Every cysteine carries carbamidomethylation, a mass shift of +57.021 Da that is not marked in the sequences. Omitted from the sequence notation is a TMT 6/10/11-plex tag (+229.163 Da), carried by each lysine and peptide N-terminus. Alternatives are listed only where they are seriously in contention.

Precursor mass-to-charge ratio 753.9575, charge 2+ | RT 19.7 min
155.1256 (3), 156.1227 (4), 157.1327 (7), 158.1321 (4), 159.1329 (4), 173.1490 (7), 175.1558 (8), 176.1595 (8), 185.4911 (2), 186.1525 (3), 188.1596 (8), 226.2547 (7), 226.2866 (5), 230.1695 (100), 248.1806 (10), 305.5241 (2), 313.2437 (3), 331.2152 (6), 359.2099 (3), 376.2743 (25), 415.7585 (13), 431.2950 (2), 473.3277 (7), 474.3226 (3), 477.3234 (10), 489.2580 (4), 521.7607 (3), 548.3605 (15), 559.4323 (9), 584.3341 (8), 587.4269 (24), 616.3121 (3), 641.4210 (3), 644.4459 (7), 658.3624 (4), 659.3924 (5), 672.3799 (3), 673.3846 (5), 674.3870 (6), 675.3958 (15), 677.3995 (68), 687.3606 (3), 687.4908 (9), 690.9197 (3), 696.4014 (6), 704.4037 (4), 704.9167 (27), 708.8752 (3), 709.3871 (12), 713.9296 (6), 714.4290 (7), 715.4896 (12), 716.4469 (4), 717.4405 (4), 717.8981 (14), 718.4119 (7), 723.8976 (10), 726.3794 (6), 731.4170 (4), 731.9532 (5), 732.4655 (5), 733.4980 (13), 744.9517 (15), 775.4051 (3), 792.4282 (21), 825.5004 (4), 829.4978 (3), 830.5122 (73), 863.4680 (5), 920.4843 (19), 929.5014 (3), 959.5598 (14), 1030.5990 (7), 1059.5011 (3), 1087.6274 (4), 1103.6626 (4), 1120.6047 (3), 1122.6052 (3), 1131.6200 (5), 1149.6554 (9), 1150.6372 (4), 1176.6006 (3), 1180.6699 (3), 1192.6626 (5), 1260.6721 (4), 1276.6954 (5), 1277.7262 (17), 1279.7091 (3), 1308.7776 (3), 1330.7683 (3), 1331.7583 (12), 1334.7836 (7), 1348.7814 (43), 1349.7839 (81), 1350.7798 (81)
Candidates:
1. KGAN(+0.98)EATK [almost certain]
Modifications: deamidation on N4; Backbone bonds with an ion: 7 of 7; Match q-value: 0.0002; Taxon: Homo sapiens; Residues the ladder does not order: none
Interpreted peaks: 230.1695 -> tag ion, 830.5122 -> b4, 677.3995 -> y4, 376.2743 -> y1, 587.4269 -> b1, 792.4282 -> y5, 920.4843 -> y7, 548.3605 -> y3, 744.9517 -> parent-H2O^2+, 959.5598 -> b5, 415.7585 -> b4^2+, 715.4896 -> b3, 477.3234 -> y2, 559.4323 -> a1, 687.4908 -> a3, 644.4459 -> b2, 1030.5990 -> b6, 659.3924 -> y4-H2O, 863.4680 -> y6, 1131.6200 -> b7, 775.4051 -> y5-NH3

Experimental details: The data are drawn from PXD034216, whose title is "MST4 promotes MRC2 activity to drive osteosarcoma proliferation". In terms of species, the sample is from Homo sapiens. Recorded for this sample: strain: SaOS-2; material: osteosarcoma cells; tmt mix: MST4 overexpression and empty vector control, three replicates each. Cleaved with trypsin. Fragmentation by HCD; spectra measured on Orbitrap Fusion.